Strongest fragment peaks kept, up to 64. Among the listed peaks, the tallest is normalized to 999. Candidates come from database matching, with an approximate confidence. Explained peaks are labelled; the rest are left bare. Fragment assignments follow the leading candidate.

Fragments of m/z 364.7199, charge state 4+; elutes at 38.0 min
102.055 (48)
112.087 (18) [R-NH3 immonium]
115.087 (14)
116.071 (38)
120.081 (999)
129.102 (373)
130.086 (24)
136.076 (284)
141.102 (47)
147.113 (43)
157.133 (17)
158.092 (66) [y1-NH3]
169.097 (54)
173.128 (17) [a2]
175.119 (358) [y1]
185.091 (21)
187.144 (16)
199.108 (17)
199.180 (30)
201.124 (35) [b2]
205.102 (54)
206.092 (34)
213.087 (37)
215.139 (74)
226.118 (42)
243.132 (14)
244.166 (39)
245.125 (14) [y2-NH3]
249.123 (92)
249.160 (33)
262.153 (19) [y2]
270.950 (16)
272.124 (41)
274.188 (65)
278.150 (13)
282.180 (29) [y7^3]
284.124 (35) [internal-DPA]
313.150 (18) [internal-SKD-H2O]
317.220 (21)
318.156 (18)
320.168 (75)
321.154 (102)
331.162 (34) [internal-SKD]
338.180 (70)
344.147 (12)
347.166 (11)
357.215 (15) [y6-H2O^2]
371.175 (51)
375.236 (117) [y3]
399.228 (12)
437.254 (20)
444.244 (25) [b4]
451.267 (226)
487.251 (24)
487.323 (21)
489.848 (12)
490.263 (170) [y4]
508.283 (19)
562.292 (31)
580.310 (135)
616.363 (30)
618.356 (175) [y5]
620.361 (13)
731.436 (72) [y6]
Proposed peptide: ISKDPALIKDLSR
How sure: almost certain
Also possible: none in contention
PTMs: none | Chemical formula: C64H114N18O20 | Theoretical neutral mass: 1454.8457 Da | Bond coverage: 9 of 12 | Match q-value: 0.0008

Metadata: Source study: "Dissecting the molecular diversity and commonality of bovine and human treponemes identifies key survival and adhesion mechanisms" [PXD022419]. Sample details: material: cell pellet. Proteolysis: trypsin. Instrument = Q Exactive.